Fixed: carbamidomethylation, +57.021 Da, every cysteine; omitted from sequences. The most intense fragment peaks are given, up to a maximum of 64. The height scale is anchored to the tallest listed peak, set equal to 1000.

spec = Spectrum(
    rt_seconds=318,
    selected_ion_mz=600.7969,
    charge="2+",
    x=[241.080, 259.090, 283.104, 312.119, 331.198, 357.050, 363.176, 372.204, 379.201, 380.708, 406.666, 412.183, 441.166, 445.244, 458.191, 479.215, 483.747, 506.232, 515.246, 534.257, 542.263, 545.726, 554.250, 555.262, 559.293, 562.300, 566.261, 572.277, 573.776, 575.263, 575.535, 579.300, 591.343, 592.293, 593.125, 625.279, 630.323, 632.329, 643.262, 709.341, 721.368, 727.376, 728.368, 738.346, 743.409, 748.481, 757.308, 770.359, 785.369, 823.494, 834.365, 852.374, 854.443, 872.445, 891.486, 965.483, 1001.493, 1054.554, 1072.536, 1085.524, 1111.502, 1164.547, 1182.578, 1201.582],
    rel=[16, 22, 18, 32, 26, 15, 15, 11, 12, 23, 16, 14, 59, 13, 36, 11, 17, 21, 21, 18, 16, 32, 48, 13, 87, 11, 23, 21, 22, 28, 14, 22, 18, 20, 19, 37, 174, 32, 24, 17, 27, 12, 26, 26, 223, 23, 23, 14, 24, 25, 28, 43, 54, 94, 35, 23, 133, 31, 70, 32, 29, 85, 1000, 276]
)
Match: QAEELANNPSK
ID confidence: 99%
Calculated mass: 1199.5782 Da
Error: +0.8 ppm
Share of listed intensity explained: 35%
Cleavages seen: 8 of 10
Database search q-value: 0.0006
Precursor neutral mass: 1199.579 Da
Annotated peaks:
ion	m/z
y3	331.198
y4	445.244
y5	559.293
y6	630.323
y7	743.409
y7(2+)	372.204
y8	872.445
y9	1001.493
y10	1072.536
b4	458.191
y5-17	542.263
y8-18	854.443
b3-17	312.119
b4-17	441.166
b5-17	554.250
b6-17	625.279
b7-18	738.346
b8-18	852.374
precursor-17(2+)	592.293

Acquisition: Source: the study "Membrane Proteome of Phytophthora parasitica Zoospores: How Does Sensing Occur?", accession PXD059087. organism=Phytophthora nicotianae. Sample conditions: material: zoospore cell body membrane fraction; time: zoospore stage; medium: V8 liquid medium, then 2% water agar for 7 days, zoospores released in water; extract: membrane-enriched (Mem-PER), SDS-PAGE gel band in-gel tryptic digest. The digestion used trypsin. Spectra from timsTOF Pro.